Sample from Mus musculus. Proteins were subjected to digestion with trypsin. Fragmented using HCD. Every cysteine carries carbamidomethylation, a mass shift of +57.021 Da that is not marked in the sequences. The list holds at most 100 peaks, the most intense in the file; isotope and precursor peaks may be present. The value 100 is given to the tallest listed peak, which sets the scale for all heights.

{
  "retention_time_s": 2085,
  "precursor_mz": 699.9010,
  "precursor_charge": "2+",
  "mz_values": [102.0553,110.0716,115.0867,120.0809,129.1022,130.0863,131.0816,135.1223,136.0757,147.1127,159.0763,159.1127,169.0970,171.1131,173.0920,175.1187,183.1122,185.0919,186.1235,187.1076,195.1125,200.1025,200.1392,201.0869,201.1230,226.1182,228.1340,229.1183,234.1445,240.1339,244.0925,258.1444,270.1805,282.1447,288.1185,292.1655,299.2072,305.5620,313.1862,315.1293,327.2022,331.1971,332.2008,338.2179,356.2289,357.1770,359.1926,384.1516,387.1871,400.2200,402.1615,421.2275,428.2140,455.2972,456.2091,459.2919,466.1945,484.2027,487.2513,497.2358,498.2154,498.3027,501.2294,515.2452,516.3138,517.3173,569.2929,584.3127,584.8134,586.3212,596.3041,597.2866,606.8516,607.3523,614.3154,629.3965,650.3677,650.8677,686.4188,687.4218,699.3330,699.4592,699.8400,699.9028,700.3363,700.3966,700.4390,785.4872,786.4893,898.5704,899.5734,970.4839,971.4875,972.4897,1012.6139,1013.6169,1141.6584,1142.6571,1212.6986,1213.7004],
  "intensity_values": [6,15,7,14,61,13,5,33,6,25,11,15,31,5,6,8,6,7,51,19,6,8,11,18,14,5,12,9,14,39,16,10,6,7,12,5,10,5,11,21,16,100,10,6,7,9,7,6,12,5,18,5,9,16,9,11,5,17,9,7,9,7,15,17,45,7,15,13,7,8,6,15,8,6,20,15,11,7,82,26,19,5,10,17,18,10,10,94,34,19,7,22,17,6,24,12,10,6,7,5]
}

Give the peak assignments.
147.1127 (y1 +K), 234.1445 (y2 +S), 331.1971 (y3 +P), 459.2919 (y4 +K), 516.3138 (y5 +G), 629.3965 (y6 +I), 686.4188 (y7 +G), 785.4872 (y8 +V), 898.5704 (y9 +I), 1012.6139 (y10 +N), 1141.6584 (y11 +E), 1212.6986 (y12 +A), 606.8516 (y12++), 650.3677 (y13++ +S), 187.1076 (b2 +VS), 258.1444 (b3 +A), 387.1871 (b4 +E), 501.2294 (b5 +N), 614.3154 (b6 +I), 129.1022 (y1-H2O), 130.0863 (y1-NH3), 313.1862 (y3-H2O), 498.3027 (y5-H2O), 169.0970 (b2-H2O), 240.1339 (b3-H2O), 484.2027 (b5-NH3), 596.3041 (b6-H2O), 597.2866 (b6-NH3), 159.1127 (a2), 359.1926 (a4), 586.3212 (a6), 699.9028 (precursor++), 131.0816 (int(SA-CO)), 159.0763 (int(SA)), 171.1131 (int(GI)), 173.0920 (int(AE-CO)), 185.0919 (int(PS)), 186.1235 (int(GK)), 200.1392 (int(NI-CO)), 201.0869 (int(AE)), 228.1340 (int(NI)), 244.0925 (int(EN)), 270.1805 (int(IVG)), 288.1185 (int(SAE)), 299.2072 (int(IGK)), 315.1293 (int(AEN)), 327.2022 (int(NIV)), 356.2289 (int(GIGK)), 357.1770 (int(ENI)), 402.1615 (int(SAEN)), 428.2140 (int(AENI)), 102.0553 (immonium E), 332.2008 (y3 isotope), 517.3173 (y5 isotope), 607.3523 (y12++ isotope), 650.8677 (y13++ isotope), 687.4218 (y7 isotope), 786.4893 (y8 isotope), 899.5734 (y9 isotope), 1013.6169 (y10 isotope), 1142.6571 (y11 isotope), 1213.7004 (y12 isotope)

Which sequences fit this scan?
VSAENIVGIGKPSK (0.99)

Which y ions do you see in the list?
y1, y2, y3, y4, y5, y6, y7, y8, y9, y10, y11, y12 and y13.